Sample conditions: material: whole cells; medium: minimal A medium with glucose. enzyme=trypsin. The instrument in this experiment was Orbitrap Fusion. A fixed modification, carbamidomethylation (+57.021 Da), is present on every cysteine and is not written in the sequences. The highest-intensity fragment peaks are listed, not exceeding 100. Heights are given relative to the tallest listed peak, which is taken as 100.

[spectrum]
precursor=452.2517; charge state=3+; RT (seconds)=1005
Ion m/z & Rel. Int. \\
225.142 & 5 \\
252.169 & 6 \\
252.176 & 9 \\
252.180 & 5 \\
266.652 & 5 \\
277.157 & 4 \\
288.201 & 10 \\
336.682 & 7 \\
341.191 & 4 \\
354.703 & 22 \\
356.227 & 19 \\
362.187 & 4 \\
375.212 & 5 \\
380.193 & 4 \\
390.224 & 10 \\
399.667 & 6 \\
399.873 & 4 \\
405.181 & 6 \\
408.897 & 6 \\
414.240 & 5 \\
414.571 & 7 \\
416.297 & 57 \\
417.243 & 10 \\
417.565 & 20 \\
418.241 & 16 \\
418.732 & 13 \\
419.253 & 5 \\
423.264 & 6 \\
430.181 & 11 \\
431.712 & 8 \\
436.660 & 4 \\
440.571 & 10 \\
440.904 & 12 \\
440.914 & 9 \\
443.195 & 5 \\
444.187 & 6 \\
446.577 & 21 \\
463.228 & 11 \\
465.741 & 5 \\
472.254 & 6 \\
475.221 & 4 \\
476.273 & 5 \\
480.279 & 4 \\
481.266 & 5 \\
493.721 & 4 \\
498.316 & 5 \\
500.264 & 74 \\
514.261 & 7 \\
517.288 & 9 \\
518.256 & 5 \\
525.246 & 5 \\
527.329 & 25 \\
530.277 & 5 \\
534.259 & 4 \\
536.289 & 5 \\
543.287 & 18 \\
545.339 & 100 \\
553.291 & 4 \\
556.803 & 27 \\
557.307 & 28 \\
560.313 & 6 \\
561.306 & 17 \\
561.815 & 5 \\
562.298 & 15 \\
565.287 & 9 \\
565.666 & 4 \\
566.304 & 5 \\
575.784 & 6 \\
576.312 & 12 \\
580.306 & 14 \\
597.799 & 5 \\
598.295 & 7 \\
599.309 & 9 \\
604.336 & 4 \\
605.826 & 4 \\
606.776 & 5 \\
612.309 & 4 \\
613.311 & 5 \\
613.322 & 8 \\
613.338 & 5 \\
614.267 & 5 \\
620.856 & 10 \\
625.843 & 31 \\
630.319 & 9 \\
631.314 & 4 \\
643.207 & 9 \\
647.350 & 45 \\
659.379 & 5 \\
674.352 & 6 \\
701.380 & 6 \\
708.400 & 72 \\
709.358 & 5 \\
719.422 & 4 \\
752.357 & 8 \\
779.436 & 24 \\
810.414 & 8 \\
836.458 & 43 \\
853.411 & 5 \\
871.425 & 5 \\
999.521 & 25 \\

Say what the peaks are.
416.297 -> y3+ +LRK, 545.339 -> y4+ +E, 708.400 -> y5+ +Y, 354.703 -> y5++, 779.436 -> y6+ +A, 390.224 -> y6++, 836.458 -> y7+ +G, 418.732 -> y7++, 999.521 -> y8+ +Y, 500.264 -> y8++, 556.803 -> y9++ +I, 620.856 -> y10++ +K, 414.240 -> y10+++, 356.227 -> b3+ +NKI, 576.312 -> b5+ +YG, 647.350 -> b6+ +A, 810.414 -> b7+ +Y, 527.329 -> y4-H2O+, 630.319 -> b6-NH3+, 518.256 -> b9-NH3++, 446.577 -> parent-NH3+++, 562.298 -> internal YELR, 414.571 -> y10+++ isotope, 557.307 -> y9++ isotope

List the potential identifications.
NKIYGAYELRK
Est. probability: 99%